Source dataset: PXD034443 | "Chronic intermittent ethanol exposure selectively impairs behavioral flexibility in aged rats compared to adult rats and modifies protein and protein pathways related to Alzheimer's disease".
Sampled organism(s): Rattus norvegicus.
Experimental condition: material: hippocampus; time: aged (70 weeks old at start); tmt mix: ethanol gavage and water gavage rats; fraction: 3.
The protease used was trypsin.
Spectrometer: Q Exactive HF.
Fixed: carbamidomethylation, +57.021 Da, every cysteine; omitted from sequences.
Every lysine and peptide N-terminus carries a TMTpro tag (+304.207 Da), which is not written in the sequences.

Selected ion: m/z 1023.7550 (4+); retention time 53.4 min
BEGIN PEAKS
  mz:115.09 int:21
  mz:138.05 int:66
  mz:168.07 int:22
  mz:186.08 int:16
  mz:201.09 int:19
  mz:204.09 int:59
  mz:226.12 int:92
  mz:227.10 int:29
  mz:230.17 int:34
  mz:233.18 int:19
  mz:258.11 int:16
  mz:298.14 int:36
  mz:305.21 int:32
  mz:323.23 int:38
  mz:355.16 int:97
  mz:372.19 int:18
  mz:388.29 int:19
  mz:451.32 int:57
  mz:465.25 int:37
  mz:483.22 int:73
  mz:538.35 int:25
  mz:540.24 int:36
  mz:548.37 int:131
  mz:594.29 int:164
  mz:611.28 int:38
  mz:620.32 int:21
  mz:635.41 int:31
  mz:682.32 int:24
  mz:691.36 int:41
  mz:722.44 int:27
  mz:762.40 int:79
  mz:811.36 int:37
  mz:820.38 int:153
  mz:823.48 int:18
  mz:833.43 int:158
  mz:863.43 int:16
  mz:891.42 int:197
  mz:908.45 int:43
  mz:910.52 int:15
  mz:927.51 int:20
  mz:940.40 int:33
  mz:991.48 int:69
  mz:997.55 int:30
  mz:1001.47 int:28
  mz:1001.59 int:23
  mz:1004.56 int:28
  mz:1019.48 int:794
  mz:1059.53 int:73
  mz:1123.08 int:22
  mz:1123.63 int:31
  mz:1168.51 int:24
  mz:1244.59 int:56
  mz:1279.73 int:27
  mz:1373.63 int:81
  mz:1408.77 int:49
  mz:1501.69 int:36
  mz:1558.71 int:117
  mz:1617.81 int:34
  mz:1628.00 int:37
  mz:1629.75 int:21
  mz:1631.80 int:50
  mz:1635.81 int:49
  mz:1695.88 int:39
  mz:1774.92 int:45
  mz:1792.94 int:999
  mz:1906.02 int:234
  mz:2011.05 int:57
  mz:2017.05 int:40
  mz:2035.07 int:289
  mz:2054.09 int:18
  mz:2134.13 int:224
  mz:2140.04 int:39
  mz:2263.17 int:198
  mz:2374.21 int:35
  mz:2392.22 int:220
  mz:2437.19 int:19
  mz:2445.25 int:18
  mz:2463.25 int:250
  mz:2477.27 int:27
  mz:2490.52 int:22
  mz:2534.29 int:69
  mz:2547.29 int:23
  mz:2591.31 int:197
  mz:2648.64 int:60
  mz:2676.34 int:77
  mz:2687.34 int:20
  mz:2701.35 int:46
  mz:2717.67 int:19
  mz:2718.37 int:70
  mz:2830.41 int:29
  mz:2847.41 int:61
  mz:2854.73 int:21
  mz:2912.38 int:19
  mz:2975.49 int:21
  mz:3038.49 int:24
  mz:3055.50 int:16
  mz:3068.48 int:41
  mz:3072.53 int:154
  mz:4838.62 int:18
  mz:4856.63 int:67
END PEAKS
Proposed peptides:
* CEPEAQPQEQGAAEEVELPGTEERPVSSSQSK 99%
Mods: only the fixed ones
Theoretical neutral mass: 4090.9886 Da
Precursor mass error: +0.5 ppm
Cleavages seen: 23 of 31
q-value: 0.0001
Neutral mass: 4090.991 Da
Fragment ions:
201.09,EA internal
226.12,QP internal
227.10,EP internal
258.11,QE internal
298.14,PEA internal
305.21,cleaved tag
355.16,PQE internal
451.32,y1
465.25,b1
483.22,QPQE internal
538.35,y2
540.24,PQEQG internal
594.29,b2
611.28,PQEQGA internal
820.38,b4
863.43,a5
891.42,b5
927.51,y6
991.48,a6
1001.47,b6-H2O
1019.48,b6
1123.08,y18-H2O²⁺
1123.63,y8
1244.59,b8
1279.73,y9
1373.63,b9
1408.77,y10
1501.69,b10
1558.71,b11
1629.75,b12
1695.88,y13
1774.92,y14-H2O
1792.94,y14
1906.02,y15
2017.05,y16-H2O
2035.07,y16
2134.13,y17
2263.17,y18
2374.21,y19-H2O
2392.22,y19
2445.25,y20-H2O
2463.25,y20
2534.29,y21
2591.31,y22
2701.35,y23-H2O
2830.41,y24-H2O
3055.50,y26-H2O